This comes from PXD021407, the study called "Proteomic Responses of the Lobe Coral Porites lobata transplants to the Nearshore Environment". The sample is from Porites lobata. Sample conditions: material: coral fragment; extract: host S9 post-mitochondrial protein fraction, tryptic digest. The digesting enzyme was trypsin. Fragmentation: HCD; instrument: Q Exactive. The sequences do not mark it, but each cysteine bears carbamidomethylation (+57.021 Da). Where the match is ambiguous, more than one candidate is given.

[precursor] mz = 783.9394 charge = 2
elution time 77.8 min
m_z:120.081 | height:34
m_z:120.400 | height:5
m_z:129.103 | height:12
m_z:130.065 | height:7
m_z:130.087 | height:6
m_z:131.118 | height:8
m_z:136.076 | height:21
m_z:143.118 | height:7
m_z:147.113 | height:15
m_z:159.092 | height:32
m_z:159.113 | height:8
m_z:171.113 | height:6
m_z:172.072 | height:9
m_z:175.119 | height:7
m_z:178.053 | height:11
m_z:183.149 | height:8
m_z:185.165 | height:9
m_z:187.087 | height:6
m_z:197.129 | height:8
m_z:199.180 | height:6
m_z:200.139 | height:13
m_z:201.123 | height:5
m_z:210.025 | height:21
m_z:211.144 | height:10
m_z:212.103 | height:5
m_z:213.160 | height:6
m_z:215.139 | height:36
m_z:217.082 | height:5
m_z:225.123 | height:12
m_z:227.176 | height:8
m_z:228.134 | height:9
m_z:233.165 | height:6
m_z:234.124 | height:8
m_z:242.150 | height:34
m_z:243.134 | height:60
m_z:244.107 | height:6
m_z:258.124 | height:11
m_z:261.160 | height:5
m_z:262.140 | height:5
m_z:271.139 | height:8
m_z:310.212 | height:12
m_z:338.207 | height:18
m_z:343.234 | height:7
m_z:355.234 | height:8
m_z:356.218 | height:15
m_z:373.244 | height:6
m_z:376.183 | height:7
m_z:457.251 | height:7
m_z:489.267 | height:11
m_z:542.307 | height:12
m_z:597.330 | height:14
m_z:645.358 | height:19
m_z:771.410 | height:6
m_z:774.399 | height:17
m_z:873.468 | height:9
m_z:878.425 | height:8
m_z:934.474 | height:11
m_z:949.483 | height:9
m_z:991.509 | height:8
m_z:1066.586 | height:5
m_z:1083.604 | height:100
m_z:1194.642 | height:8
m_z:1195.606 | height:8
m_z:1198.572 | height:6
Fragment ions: y1-H2O at 129.103; y1-NH3 at 130.087; y1 at 147.113; internal PL-CO at 183.149; internal LV-CO at 185.165; internal LL-CO at 199.180; internal LN-CO at 200.139; internal PL at 211.144; internal LV at 213.160; a2 at 215.139; b2-H2O at 225.123; internal LL at 227.176; internal LN at 228.134; internal LQ at 242.150; b2 at 243.134; y2 at 262.140; internal PLV at 310.212; b3-H2O at 338.207; internal LLQ at 355.234; b3 at 356.218; y3 at 376.183; y4 at 489.267; y10 2+ at 542.307; y11-H2O 2+ at 597.330; y6 at 645.358; y7 at 774.399; y8 at 873.468; y10-NH3 at 1066.586; y10 at 1083.604; y11-NH3 at 1194.642
Top hit: ELLQPLVEGVLNDK - 0.99
Modifications: none; Formula: C70H119N17O23; Calculated mass: 1565.8665 Da; Measured neutral mass: 1565.864 Da